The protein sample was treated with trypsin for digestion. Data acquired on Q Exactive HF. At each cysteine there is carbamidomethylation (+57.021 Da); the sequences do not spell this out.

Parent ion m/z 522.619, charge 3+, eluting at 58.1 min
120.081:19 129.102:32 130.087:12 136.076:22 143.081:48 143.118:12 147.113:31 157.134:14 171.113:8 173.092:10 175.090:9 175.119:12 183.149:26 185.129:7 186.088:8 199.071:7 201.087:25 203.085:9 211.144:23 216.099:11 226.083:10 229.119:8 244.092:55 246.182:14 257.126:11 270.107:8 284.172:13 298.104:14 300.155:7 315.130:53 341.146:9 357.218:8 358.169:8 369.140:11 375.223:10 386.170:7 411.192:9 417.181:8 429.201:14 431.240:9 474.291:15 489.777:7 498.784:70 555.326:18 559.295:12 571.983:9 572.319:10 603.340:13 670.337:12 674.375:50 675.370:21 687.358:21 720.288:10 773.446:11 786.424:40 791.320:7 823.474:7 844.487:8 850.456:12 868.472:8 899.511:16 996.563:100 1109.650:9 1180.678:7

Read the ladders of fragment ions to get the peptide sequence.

The uncharged mass of the precursor at m/z 522.619 (3+) is 1564.835 Da.

For the y series, read from the C-terminus and start from water plus a proton (19.018):
y1 147.113: +128.095 = K
y2 284.172: +137.059 = H
y3 431.240: +147.068 = F
y4 559.295: +128.055 = Q
y5 687.358: +128.063 = Q
y6 786.424: +99.066 = V
y7 899.511: +113.087 = L/I
y8 996.563: +97.052 = P
y9 1109.650: +113.087 = L/I
y10 1180.678: +71.028 = A
MH+ minus the last y ion: 385.16 = a gap, not read here

The b-ion series, read from the N-terminus, with a start of 1.007 (one proton):
b2 143.081: +142.074 = a gap consistent with A + A
b3 257.126: +114.045 = N
b4 386.170: +129.044 = E

The steps fix {142.074}NEALPLVQQFHK, where a mass stands for residues that they leave open. Mass does not tell L from I, so L stands for either.

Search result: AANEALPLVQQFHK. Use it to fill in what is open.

AA weighs 142.074, for the gap of 142.074.
Peptide mass: 1564.836 Da (calculated).

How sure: secure, 99%
Matched peaks: 120.081 [Imm-F] | 129.102 [y1-18] | 130.087 [y1-17] | 143.081 [b2] | 147.113 [y1] | 157.134 [internal AL-28] | 173.092 [internal EA-28] | 183.149 [internal LP-28] | 185.129 [internal AL] | 186.088 [internal AN] | 201.087 [internal EA] | 211.144 [internal LP] | 216.099 [internal NE-28] | 226.083 [internal NE-18] | 244.092 [internal NE] | 257.126 [b3] | 284.172 [y2] | 315.130 [internal ANE] | 369.140 [b4-17] | 386.170 [b4] | 431.240 [y3] | 498.784 [y8^2] | 555.326 [y9^2] | 559.295 [y4] | 670.337 [y5-17] | 687.358 [y5] | 786.424 [y6] | 899.511 [y7] | 996.563 [y8] | 1109.650 [y9] | 1180.678 [y10]